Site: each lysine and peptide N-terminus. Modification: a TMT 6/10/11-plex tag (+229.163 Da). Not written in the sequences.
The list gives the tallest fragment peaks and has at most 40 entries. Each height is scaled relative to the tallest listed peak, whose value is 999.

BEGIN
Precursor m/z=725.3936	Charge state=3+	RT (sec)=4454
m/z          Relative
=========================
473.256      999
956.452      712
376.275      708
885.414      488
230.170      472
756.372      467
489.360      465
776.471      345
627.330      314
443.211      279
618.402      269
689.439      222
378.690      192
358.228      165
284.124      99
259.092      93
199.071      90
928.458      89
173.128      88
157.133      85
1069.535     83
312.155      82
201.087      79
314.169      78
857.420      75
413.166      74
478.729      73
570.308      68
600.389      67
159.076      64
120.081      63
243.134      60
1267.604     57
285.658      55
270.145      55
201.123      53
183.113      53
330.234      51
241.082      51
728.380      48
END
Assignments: 376.275 y_1 +K, 489.360 y_2 +L, 618.402 y_3 +E, 689.439 y_4 +A, 776.471 y_5 +S, 358.228 b_1 +Q, 473.256 b_2 +D, 570.308 b_3 +P, 627.330 b_4 +G, 756.372 b_5 +E, 885.414 b_6 +E, 956.452 b_7 +A, 1069.535 b_8 +I, 600.389 y_3-H2O, 1267.604 b_10-H2O, 330.234 a_1, 728.380 a_5, 857.420 a_6, 928.458 a_7, 159.076 internal-SA, 173.128 internal-SL-CO, 183.113 internal-SL-H2O, 201.087 internal-EA, 201.123 internal-SL, 241.082 internal-EE-H2O, 243.134 internal-IE, 259.092 internal-EE, 284.124 internal-PGE, 314.169 internal-EAI, 413.166 internal-PGEE, 443.211 internal-EEAI, 230.170 intact tag
Potential peptides:
* QDPGEEAIESLSAELK [0.99]
Modified residues: only the fixed ones
Bond coverage: 13 of 15
Precursor neutral mass: 2173.159 Da

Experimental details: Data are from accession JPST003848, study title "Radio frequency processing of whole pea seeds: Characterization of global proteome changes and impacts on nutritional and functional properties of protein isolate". Organism: Lathyrus oleraceus subsp. oleraceus. Sample conditions: material: seed protein isolate. Proteins were subjected to digestion with trypsin. Fragmentation by HCD; spectra measured on Q Exactive.